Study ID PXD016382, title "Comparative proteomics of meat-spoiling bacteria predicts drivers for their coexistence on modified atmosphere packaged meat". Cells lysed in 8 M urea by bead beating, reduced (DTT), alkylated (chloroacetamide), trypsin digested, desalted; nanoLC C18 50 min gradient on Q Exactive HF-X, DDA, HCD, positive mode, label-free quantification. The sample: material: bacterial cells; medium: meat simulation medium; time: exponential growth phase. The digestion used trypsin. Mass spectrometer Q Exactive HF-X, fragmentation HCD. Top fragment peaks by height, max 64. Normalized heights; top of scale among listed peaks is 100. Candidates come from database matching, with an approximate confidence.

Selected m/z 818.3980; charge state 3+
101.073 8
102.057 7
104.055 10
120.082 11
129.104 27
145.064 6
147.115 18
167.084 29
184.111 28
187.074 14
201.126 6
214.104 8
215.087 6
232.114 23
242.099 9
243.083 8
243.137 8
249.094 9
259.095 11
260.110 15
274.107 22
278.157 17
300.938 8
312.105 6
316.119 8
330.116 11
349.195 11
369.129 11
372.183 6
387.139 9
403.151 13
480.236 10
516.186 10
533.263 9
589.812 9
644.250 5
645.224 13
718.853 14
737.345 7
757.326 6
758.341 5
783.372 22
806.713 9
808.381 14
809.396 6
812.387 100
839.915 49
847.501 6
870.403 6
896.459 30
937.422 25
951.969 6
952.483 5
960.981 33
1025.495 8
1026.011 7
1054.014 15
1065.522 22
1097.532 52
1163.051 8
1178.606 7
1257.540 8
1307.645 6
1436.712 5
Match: QMSGEEILEEEIKEAQEMAMK
Reliability: probable
Modifications: none | Theoretical neutral mass: 2452.1172 Da | Explained intensity: 81% | Cleavages seen: 19 of 20 | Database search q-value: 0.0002
Peak labels: 812.387 [precursor-H2O+++], 1097.532 [y19++], 839.915 [y14++], 960.981 [y16++], 896.459 [y15++], 129.104 [y1-H2O+], 937.422 [y8+], 232.114 [a2+], 1065.522 [y9+], 783.372 [y13++], 274.107 [internal-SGE], 147.115 [y1+], 278.157 [y2+], 1054.014 [y18++], 260.110 [b2+], 808.381 [y7+], 718.853 [y12++], 187.074 [internal-GE], 403.151 [internal-SGEE], 645.224 [b6-NH3+], 259.095 [internal-EE], 349.195 [y3+], 330.116 [b3-NH3+], 104.055 [M immonium], 480.236 [y4+], 516.186 [b5-NH3+], 533.263 [y9++], 387.139 [b4-NH3+], 589.812 [y10++], 242.099 [b2-H2O+], 101.073 [a1+], 1257.540 [b11-H2O+], 243.083 [b2-NH3+], 243.137 [internal-EI], 316.119 [internal-GEE], 1025.495 [y17++], 1163.051 [y20++], 1178.606 [y10+], 737.345 [y6+], 102.057 [E immonium], 757.326 [b7-H2O+], 951.969 [y16-H2O++], 145.064 [internal-SG], 1307.645 [y11+], 372.183 [internal-EEI]